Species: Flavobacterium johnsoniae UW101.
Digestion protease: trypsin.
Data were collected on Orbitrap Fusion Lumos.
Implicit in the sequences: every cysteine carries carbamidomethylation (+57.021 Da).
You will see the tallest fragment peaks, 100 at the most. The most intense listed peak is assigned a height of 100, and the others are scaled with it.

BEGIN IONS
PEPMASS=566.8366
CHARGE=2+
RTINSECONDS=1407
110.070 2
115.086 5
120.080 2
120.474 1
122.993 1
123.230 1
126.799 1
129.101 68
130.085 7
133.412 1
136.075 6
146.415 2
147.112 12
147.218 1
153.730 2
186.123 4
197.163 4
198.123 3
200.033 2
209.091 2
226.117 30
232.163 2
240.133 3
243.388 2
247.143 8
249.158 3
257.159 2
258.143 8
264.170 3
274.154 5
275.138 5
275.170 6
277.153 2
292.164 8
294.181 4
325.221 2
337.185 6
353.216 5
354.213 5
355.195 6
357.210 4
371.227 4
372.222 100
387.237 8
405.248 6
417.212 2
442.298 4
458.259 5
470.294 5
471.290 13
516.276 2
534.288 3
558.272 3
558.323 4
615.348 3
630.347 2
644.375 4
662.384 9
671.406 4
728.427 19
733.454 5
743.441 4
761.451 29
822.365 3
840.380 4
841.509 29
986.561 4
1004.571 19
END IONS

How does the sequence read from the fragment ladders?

Taking the precursor at m/z 566.8366 with its charge of 2+, we get a neutral mass of 1131.659 Da.

Stepping through the y ions from the C-terminus, beginning from water plus a proton (19.018):
y1 147.112: +128.094 = K
y2 275.170: +128.058 = Q
y3 372.222: +97.052 = P
y4 471.290: +99.068 = V
y6 671.406: +200.116 = a gap that could be L/I + S, or T + V
y7 728.427: +57.021 = G
y8 841.509: +113.082 = L/I
y9 1004.571: +163.062 = Y
The last y ion falls 128.09 short of MH+, which corresponds to K

We read the b series from the N-terminus, starting from a proton (1.007):
b2 292.164: +291.157 = a gap that could be K + Y
b3 405.248: +113.084 = L/I
b 662.384: +257.136 = a gap that could be A + W, or E + K, or R + T
b 761.451: +99.067 = V
b 986.561: +225.110 = a gap that could be P + Q
From: last b ion; to: whole peptide (MH+ - H2O); difference: 128.09 = K

What the steps support is KYLG[gap 200.116]VPQK; they leave the rest open. I and L are not distinguished.

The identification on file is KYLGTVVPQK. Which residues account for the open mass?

200.116: TV, 200.116 by calculation
Peptide mass: 1131.665 Da (calculated).

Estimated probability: 99%
Peak annotations: 147.112 (y1), 275.170 (y2), 372.222 (y3), 471.290 (y4), 671.406 (y6), 728.427 (y7), 841.509 (y8), 1004.571 (y9), 292.164 (b2), 405.248 (b3), 662.384 (b6), 761.451 (b7), 986.561 (b9), 129.101 (y1-H2O), 130.085 (y1-NH3), 257.159 (y2-H2O), 258.143 (y2-NH3), 354.213 (y3-H2O), 355.195 (y3-NH3), 274.154 (b2-H2O), 275.138 (b2-NH3), 387.237 (b3-H2O), 644.375 (b6-H2O), 743.441 (b7-H2O), 264.170 (a2), 733.454 (a7), 558.323 (precursor-NH3(2+)), 198.123 (int PQ-CO), 226.117 (int PQ), 249.158 (int YL-CO), 277.153 (int YL), 357.210 (int GTVV), 371.227 (int LGTV), 136.075 (Imm-Y)